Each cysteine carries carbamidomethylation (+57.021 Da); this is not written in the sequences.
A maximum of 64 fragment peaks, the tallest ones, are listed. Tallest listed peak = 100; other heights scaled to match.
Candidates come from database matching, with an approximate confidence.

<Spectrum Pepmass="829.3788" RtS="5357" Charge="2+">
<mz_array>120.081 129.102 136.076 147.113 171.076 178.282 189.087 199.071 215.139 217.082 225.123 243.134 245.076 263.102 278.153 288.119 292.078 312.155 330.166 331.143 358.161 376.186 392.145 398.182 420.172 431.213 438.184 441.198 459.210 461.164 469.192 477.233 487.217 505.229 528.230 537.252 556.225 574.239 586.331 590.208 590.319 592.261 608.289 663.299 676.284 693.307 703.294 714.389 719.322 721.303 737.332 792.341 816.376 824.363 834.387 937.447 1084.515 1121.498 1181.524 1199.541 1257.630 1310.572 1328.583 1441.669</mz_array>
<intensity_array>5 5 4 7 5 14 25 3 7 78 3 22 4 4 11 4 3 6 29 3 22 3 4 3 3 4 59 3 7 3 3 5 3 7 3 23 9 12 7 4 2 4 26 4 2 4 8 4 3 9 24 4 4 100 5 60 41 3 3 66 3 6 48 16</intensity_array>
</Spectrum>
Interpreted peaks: y(7) 824.36 | b(2) 217.08 | y(10) 1199.54 | y(8) 937.45 | y(3) 438.18 | y(11) 1328.58 | y(9) 1084.52 | b(3) 330.17 | y(5) 608.29 | a(2) 189.09 | y(6) 737.33 | y(4) 537.25 | internal-LED 358.16 | internal-EL 243.13 | y(12) 1441.67 | b(5) 574.24 | y(2) 278.15 | b(6) 721.30 | b(5)-H2O 556.23 | b(6)-H2O 703.29 | y(1) 147.11 | internal-LEDF 505.23 | b(4) 459.21 | internal-EL-CO 215.14 | b(3)-H2O 312.16 | y(11)-H2O 1310.57 | b(7) 834.39 | internal-FLSE 477.23 | imm(F) 120.08 | y(1)-H2O 129.10 | internal-EDF 392.15 | internal-DF 263.10 | a(4) 431.21 | internal-SEA 288.12 | internal-ED 245.08 | a(6) 693.31 | b(7)-H2O 816.38 | y(10)-H2O 1181.52 | internal-CM 292.08 | b(2)-H2O 199.07 | y(6)-H2O 719.32 | y(3)-H2O 420.17 | b(10) 1121.50 | internal-AVC 331.14 | internal-DFL 376.19 | internal-EL-H2O 225.12 | b(4)-H2O 441.20
Candidate sequences: {"SELEDFLSEAVCMK": 0.99}
Modified residues: only the fixed ones; Calculated mass: 1656.7375 Da; Error: +3.3 ppm; Explained intensity: 92%; Cleavages seen: 12 of 13; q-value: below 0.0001; From protein: Tyrosine-protein kinase receptor UFO (AXL, P30530); Taxon: Homo sapiens; Precursor neutral mass: 1656.743 Da; Order not fixed by the main ion series: S1-E2

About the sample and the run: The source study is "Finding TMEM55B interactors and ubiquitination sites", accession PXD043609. The biological source of the sample is Homo sapiens. Recorded for this sample: strain: U2OS; material: cells; genotype: overexpression of TMEM55B-GFP; extract: GFP immunoprecipitation, gel bands. Protein digestion was performed with trypsin. Peptides were fragmented with HCD and the spectra were recorded on Orbitrap Fusion Lumos.